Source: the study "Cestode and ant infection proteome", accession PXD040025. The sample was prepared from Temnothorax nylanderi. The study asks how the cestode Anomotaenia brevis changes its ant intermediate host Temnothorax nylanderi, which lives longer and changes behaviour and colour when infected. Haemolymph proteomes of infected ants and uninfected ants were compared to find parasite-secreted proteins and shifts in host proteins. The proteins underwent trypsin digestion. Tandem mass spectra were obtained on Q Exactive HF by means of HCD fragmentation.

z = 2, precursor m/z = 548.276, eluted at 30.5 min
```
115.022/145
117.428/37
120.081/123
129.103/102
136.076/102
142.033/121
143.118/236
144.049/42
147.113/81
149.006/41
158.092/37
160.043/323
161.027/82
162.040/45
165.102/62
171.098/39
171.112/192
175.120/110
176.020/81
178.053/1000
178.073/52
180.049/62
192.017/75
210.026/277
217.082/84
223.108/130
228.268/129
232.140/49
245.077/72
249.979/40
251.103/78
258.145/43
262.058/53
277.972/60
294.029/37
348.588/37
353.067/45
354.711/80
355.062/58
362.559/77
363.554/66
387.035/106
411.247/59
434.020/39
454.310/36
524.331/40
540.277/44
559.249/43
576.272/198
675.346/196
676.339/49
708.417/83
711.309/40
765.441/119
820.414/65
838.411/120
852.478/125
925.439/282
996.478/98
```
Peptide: VASYVNTEGR
ID confidence: near certain
Also possible: n/a
Monoisotopic mass: 1094.5356 Da
Backbone bonds with an ion: 7 of 9
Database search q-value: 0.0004
Residues the ladder does not order: N6-E8
Ion assignments:
136.076 Imm-Y
143.118 a2
158.092 y1-NH3
171.112 b2
175.120 y1
232.140 y2
258.145 b3
559.249 y5-NH3
576.272 y5
675.346 y6
838.411 y7
925.439 y8
996.478 y9